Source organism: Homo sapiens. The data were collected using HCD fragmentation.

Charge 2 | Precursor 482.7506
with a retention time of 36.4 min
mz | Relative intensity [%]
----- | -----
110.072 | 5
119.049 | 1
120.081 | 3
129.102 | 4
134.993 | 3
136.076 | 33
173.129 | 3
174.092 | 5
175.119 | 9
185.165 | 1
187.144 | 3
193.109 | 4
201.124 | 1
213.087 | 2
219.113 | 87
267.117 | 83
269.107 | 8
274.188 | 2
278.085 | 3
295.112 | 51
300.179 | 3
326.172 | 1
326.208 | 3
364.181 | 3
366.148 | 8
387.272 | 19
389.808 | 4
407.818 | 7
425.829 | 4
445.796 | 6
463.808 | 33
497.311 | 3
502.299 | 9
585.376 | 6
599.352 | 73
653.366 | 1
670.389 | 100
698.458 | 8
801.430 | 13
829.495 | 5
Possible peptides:
1) YMAPDIVR (prob. 0.99)
Modified residues: none
Molecular formula: C43H69N11O12S
Precursor mass error: +1.9 ppm
Share of listed intensity explained: 66%
Observed mass: 963.487 Da
Fragment annotation:
mz,ion
136.076,Y immonium
175.119,y1
213.087,int PD
267.117,a2
274.188,y2
295.112,b2
300.179,y5^2+
326.172,int PDI
366.148,b3
387.272,y3
502.299,y4
599.352,y5
653.366,y6-NH3
670.389,y6
801.430,y7